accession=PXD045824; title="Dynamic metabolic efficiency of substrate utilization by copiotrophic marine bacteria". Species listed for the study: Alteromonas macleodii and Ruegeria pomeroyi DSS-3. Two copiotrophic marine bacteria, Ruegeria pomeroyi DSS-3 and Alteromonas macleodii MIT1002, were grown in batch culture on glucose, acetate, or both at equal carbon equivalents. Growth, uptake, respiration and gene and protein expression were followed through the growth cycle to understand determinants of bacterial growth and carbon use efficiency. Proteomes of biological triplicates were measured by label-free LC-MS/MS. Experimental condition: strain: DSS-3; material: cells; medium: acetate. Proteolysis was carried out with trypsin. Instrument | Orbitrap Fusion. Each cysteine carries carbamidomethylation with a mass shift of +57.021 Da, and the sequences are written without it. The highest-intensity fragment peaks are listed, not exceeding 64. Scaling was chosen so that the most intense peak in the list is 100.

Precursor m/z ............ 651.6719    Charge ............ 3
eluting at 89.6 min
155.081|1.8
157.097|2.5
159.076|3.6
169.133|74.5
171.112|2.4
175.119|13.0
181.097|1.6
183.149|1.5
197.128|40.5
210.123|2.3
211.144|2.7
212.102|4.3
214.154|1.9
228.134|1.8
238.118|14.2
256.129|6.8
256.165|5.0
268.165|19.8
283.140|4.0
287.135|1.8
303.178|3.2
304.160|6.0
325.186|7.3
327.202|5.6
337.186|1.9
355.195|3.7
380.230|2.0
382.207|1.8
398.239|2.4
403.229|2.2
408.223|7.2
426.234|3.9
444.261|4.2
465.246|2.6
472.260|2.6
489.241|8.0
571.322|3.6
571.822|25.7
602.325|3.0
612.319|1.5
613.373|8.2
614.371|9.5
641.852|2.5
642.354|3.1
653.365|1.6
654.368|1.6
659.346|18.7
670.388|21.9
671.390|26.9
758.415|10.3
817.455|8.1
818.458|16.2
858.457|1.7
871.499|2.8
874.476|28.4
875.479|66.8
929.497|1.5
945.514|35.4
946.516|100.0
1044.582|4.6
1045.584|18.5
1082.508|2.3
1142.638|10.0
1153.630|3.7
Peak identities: y1 (175.119), y3 (303.178), y5 (489.241), y6 (602.325), y7 (659.346), y8 (758.415), y9 (871.499), y12 (1153.630), b2 (157.097), b3 (256.165), b4 (327.202), b12 (1082.508)
What it could be:
1. GVVASGAEEPNALVGLGEGAR | 0.90
Modifications: none; Formula: C82H137N25O30; Monoisotopic mass: 1951.9963 Da; Precursor error: -1.3 ppm; Share of listed intensity explained: 11%; Bonds covered: 11 of 20; From protein: Sarcosine oxidase, alpha subunit family (SPO2345, Q5LQY7); Protein's organism: Ruegeria pomeroyi
Further peaks fit a co-eluting peptide: GTPVAGFGPLVER (2+, m/z 650.36): b2 (159.076), b3 (256.129), y2 (304.160), b4 (355.195), y3 (403.229), b5 (426.234), y6 (670.388), y7 (817.455), y8 (874.476), y9 (945.514), y10 (1044.582)